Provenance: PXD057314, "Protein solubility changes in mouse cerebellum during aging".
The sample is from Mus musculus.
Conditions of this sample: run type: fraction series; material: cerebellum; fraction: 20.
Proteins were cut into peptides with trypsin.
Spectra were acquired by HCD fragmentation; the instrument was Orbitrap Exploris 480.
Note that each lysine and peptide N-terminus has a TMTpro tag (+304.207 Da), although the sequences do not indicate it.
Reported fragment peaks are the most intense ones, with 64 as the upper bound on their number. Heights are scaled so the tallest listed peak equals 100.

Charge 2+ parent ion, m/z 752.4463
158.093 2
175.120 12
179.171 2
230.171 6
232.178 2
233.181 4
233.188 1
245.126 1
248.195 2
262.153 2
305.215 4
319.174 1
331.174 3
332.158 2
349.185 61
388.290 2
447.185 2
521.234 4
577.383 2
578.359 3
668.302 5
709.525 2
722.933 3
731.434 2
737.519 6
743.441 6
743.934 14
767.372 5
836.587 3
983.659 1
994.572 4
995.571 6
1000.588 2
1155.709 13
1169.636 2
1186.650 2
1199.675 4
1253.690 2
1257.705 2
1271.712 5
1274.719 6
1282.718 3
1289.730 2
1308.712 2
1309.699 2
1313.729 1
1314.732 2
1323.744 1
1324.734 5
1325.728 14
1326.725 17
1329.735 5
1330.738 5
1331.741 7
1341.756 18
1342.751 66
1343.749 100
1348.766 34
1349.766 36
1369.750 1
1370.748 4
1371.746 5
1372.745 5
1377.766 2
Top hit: KVFGDSSR 0.99
Modified residues: only the fixed ones; Calculated mass: 1502.8702 Da; Explained intensity: 27%; Bond coverage: 6 of 7; Protein match: Alpha-internexin (Ina, P46660); Taxon: Mus musculus; Neutral mass: 1502.878 Da
Identified fragments: 175.12 = y1 +R; 262.15 = y2 +S; 349.19 = y3 +S; 521.23 = y5 +GD; 668.30 = y6 +F; 767.37 = y7 +V; 737.52 = b1 +K; 836.59 = b2 +V; 983.66 = b3 +F; 1155.71 = b5 +GD; 578.36 = b5^2+; 158.09 = y1-NH3; 245.13 = y2-NH3; 331.17 = y3-H2O; 332.16 = y3-NH3; 447.19 = y4-NH3; 709.53 = a1; 743.44 = precursor-H2O^2+; 743.93 = precursor-NH3^2+; 305.22 = cleaved tag